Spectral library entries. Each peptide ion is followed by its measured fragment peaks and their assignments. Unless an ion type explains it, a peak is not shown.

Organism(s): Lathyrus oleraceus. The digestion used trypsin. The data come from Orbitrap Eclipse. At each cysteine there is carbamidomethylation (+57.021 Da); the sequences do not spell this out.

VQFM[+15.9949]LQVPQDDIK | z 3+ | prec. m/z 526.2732
101.071	30	imm Q
120.081	43	imm F
129.102	377	y1-H2O
130.086	55	y1-NH3
147.113	104	y1
211.108	32	b2-NH3
228.134	88	b2
260.197	183	y2
341.147	66	internal-PQD
358.185	178	y6 2+
359.120	30	internal-QDD
375.205	109	b3
389.185	42	internal-M[+15.9949]LQ
408.196	53	internal-FM[+15.9949]L
423.169	23	internal-QFM[+15.9949]
456.173	406	internal-PQDD
490.251	87	y4
522.239	353	b4
536.255	82	internal-QFM[+15.9949]L
569.258	85	internal-PQDDI
571.325	28	b5-CH4SO
600.303	32	y5-H2O
601.288	38	y5-NH3
607.329	44	a5
618.307	93	y5
635.322	177	b5
697.352	38	y6-H2O
698.340	22	y6-NH3
699.381	26	b6-CH4SO
715.362	999	y6
746.358	32	b6-NH3
763.380	130	b6
814.430	114	y7
Conf.: 0.99